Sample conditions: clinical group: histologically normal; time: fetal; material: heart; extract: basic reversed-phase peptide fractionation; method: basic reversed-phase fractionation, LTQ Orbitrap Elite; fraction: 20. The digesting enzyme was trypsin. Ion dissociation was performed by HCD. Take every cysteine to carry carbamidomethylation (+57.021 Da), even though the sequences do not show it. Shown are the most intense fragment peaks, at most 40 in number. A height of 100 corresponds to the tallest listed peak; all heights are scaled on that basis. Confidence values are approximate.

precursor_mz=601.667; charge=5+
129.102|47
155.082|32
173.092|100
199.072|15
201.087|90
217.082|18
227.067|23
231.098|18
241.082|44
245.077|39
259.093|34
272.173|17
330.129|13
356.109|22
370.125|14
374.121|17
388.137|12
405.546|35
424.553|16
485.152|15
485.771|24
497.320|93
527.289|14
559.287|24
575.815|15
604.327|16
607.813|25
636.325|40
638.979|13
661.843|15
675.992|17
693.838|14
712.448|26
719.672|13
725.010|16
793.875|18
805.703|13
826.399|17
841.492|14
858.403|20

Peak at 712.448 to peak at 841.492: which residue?
The peaks are 129.044 apart, matching glutamate (E) with residue mass 129.043.

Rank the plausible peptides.
- AEEDEEEEEAKEAEDGPM[Oxidation]EESKPKPR: very high

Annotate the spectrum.
internal GP at 155.082; a2 at 173.092; internal ES-H2O at 199.072; b2 at 201.087; internal ES at 217.082; internal ED-H2O at 227.067; internal EE-CO at 231.098; internal EE-H2O at 241.082; internal ED at 245.077; internal EE at 259.093; y2 at 272.173; b3 at 330.129; internal EED-H2O at 356.109; internal EEE-H2O at 370.125; internal EED at 374.121; internal EEE at 388.137; y10^3 at 405.546; y11^3 at 424.553; y8^2 at 485.771; y4 at 497.320; y9-CH4SO^2 at 527.289; y9^2 at 559.287; y10-CH4SO^2 at 575.815; y11-CH4SO^2 at 604.327; y10^2 at 607.813; y11^2 at 636.325; y17^3 at 638.979; y12-CH4SO^2 at 661.843; y12^2 at 693.838; y6 at 712.448; y19^3 at 725.010; y14^2 at 793.875; y15-CH4SO^2 at 826.399; y7 at 841.492; y15^2 at 858.403